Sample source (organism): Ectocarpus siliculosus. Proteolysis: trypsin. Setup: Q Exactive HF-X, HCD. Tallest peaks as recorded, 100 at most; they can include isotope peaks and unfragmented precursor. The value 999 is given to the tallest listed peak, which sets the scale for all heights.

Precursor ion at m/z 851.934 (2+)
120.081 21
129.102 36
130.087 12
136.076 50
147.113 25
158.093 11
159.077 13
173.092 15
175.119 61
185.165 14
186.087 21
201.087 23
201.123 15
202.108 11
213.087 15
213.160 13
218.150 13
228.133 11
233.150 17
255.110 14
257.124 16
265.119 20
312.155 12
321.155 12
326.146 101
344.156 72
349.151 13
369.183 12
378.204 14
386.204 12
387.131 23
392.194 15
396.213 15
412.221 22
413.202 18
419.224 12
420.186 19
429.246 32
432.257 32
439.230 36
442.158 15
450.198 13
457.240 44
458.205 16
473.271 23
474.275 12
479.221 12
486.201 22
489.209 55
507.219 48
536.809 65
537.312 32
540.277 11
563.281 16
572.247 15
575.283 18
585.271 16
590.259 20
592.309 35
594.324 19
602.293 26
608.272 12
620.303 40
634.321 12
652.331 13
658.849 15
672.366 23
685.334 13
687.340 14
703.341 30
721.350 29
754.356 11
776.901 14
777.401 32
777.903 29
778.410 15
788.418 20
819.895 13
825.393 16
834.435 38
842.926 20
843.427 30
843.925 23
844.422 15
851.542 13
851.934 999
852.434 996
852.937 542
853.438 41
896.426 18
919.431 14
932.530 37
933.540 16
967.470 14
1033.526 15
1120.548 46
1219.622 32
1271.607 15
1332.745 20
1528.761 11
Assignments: y1-NH3 at 158.093, b2 at 159.077, y1 at 175.119, b4-H2O at 369.183, y4 at 432.257, b8-NH3^2+ at 450.198, y9^2+ at 536.809, y9^2+ iso1 at 537.312, b10-NH3^2+ at 563.281, y10^2+ at 594.324, y11^2+ at 658.849, prec-H2O^2+ at 842.926, prec-NH3^2+ at 843.427, prec-NH3^2+ iso1 at 843.925, prec-NH3^2+ iso2 at 844.422, prec^2+ at 851.934, prec^2+ iso1 at 852.434, prec^2+ iso2 at 852.937, prec^2+ iso3 at 853.438, b11 at 1271.607, b14 at 1528.761
Suggested sequence: SAVEEDRELLESVAR (prob. 99%)
Formula: C70H119N21O28 | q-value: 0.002 | Organism: Ectocarpus siliculosus